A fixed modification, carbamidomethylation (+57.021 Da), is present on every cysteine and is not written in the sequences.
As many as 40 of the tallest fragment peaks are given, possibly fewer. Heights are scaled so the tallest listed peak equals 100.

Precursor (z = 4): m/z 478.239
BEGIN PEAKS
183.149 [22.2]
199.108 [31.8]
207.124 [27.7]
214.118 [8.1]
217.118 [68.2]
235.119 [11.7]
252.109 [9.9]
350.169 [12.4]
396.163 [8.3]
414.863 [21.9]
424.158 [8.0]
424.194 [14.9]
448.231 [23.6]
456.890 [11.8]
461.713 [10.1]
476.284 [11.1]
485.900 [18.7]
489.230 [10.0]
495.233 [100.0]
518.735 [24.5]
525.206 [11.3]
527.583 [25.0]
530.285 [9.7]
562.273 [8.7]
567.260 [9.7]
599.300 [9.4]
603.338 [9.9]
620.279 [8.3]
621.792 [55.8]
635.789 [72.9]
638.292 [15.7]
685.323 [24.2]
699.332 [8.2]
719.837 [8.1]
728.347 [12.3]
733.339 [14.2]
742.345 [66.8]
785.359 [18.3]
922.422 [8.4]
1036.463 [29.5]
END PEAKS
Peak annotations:
199.108,y2-H2O
207.124,internal PH-CO
214.118,internal VN
217.118,y2
235.119,internal PH
252.109,internal NH
396.163,a4
424.158,b4
424.194,b11+++
448.231,internal NPHV
461.713,b8++
495.233,b13+++
518.735,b9++
525.206,b5
527.583,b14+++
567.260,b10++
620.279,b6-H2O
635.789,b11++
638.292,b6
685.323,b12++
733.339,b13-H2O++
742.345,b13++
785.359,b7
922.422,b8
1036.463,b9
Matches:
1. DGNHTLFHNPHVNPLPT: 0.99
Modifications: none
Theoretical neutral mass: 1908.9231 Da
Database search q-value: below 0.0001

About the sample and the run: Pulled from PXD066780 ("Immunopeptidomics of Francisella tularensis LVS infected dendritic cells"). MHC-II (I-Ab) complexes were immunoprecipitated with Y-3P antibody, acid-eluted and cleaned by SCX and C18 solid-phase extraction. Bacterial pellets were lysed in SDC and digested with Lys-C/trypsin. Nano-LC C18 reversed phase with positive-mode HCD DDA on a Q Exactive. The spectra come from peptides that were not subjected to protease digestion. Acquisition was done on Q Exactive.